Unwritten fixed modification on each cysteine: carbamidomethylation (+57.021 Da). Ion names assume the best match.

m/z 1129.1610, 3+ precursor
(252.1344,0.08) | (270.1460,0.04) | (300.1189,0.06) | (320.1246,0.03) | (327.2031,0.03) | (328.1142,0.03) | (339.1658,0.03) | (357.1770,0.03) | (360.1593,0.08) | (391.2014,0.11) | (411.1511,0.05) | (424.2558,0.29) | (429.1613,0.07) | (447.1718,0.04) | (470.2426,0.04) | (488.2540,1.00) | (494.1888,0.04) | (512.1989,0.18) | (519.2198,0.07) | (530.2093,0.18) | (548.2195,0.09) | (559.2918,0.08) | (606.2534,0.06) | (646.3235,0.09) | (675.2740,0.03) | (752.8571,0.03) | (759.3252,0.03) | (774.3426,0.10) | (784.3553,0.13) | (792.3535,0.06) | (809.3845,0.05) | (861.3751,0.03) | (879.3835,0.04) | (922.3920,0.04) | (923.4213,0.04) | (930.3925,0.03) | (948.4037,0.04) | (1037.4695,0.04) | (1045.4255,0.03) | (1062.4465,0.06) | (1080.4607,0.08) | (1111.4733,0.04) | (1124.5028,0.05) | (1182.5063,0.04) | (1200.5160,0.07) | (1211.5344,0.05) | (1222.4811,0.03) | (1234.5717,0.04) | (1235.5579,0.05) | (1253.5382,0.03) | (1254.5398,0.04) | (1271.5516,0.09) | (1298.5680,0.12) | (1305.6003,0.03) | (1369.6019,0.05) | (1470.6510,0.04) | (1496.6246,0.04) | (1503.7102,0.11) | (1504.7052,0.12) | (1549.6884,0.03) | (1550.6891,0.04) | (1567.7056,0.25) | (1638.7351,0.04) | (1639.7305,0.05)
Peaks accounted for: 391.2014 (y3), 488.2540 (y4), 559.2918 (y5), 646.3235 (y6), 809.3845 (y7), 923.4213 (y8), 1037.4695 (y9), 1124.5028 (y10), 1211.5344 (y11), 1298.5680 (y12), 1369.6019 (y13), 1470.6510 (y14), 1567.7056 (y15), 784.3553 (y15(2+)), 1638.7351 (y16), 447.1718 (b4), 548.2195 (b5), 327.2031 (y3-CH4SO), 424.2558 (y4-CH4SO), 470.2426 (y4-H2O), 792.3535 (y7-NH3), 1234.5717 (y12-CH4SO), 1305.6003 (y13-CH4SO), 1503.7102 (y15-CH4SO), 1549.6884 (y15-H2O), 1550.6891 (y15-NH3), 328.1142 (b3-H2O), 429.1613 (b4-H2O), 530.2093 (b5-H2O), 1222.4811 (b12-H2O), 252.1344 (internal APT-H2O), 270.1460 (internal APT), 357.1770 (internal TTPG), 519.2198 (internal PGSYN), 606.2534 (internal PGSYNS), 1504.7052 (y15-CH4SO iso1), 1639.7305 (y16 iso1)
Proposed peptide: ETDTTPGSYNSSVSSYAAPTASSSNNYSAPPM[Oxidation]K (very high)
Monoisotopic mass: 3384.4576 Da
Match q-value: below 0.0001
From protein: Unconventional myosin IB (EHI_110810, C4LUC7)
Organism: Entamoeba histolytica

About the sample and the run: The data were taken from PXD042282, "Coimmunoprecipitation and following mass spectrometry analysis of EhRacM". Taxon: Entamoeba histolytica HM-1:IMSS. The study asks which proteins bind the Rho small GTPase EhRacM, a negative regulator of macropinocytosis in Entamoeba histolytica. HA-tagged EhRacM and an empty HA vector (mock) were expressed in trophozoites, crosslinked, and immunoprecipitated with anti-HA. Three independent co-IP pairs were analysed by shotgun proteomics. Conditions of this sample: strain: HM-1:IMSS; material: trophozoites; genotype: HA-EhRacM overexpression; treatment: DSP crosslinking; medium: BIS medium; extract: anti-HA co-immunoprecipitation eluate. Digestion was done with trypsin. Analysis was carried out on Orbitrap Fusion Lumos.